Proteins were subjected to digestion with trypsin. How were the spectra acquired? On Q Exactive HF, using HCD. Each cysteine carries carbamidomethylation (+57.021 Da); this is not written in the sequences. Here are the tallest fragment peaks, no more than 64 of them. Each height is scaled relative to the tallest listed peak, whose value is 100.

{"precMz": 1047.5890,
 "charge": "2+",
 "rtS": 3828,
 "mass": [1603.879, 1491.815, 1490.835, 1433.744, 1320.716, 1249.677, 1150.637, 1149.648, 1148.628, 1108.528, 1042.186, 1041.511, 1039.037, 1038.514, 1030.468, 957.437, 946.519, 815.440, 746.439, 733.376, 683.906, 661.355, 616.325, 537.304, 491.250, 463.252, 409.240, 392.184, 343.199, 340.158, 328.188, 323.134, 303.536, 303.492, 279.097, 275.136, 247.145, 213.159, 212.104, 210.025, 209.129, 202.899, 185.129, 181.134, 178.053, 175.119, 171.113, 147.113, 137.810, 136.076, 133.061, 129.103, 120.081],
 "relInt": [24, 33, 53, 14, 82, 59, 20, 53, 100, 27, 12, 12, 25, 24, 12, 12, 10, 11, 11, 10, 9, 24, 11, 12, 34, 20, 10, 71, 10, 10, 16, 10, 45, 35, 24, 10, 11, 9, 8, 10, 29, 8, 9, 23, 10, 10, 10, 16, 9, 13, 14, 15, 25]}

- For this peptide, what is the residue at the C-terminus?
  The residue is lysine (K).

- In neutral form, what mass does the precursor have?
  Subtract 1.00728 from the m/z and multiply the result by 2: 2093.163 Da.

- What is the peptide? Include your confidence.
  YDLVLGIATPSATALAQYVK
P(correct): 0.99

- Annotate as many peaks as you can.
  y1 +K: 147.113
y3 +YV: 409.240
y4 +Q: 537.304
y11: 1148.628
y12 +T: 1249.677
y13 +A: 1320.716
y15 +GI: 1490.835
b2 +YD: 279.097
b3 +L: 392.184
b4 +V: 491.250
b6 +LG: 661.355
b9 +IAT: 946.519
y1-H2O: 129.103
a4: 463.252
internal-LG: 171.113
internal-IA: 185.129
internal-LV: 213.159
internal-DLV: 328.188
internal-GIAT: 343.199
immonium Y: 136.076

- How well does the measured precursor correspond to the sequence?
  Calc. m/z 1047.5777, error +10.8 ppm.

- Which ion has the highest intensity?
  m/z 1148.628 is due to y11, that is, the last 11 residues (PSATALAQYVK), charge 1+.

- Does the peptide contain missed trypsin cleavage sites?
  No missed cleavages.